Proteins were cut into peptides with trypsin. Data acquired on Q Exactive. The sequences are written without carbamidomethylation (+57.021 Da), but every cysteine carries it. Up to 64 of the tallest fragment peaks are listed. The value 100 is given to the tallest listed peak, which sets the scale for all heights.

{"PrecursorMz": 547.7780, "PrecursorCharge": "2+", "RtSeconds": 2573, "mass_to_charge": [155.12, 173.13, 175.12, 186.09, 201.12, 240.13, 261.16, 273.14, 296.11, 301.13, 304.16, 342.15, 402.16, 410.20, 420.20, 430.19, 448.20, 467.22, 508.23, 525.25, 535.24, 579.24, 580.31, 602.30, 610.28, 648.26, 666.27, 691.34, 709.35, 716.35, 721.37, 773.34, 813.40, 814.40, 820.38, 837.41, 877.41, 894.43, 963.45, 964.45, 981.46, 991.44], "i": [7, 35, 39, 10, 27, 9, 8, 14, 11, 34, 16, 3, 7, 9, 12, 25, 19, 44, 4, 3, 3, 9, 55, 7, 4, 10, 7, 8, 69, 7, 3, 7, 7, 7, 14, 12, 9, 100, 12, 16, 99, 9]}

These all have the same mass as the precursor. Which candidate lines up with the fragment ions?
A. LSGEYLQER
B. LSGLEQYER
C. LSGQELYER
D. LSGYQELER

Answer: C
Matched b and y ions stand at 6 for A, 7 for B, 9 for C and 6 for D.

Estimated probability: 0.99
Explained peaks: 173.13 (a(2)), 175.12 (y(1)), 186.09 (internal GQ), 201.12 (b(2)), 240.13 (b(3)-H2O), 304.16 (y(2)), 402.16 (internal SGQE), 410.20 (y(6)-H2O^2), 467.22 (y(3)), 535.24 (internal ELYE), 580.31 (y(4)), 691.34 (y(5)-H2O), 709.35 (y(5)), 820.38 (y(6)-NH3), 837.41 (y(6)), 877.41 (y(7)-NH3), 894.43 (y(7)), 963.45 (y(8)-H2O), 981.46 (y(8))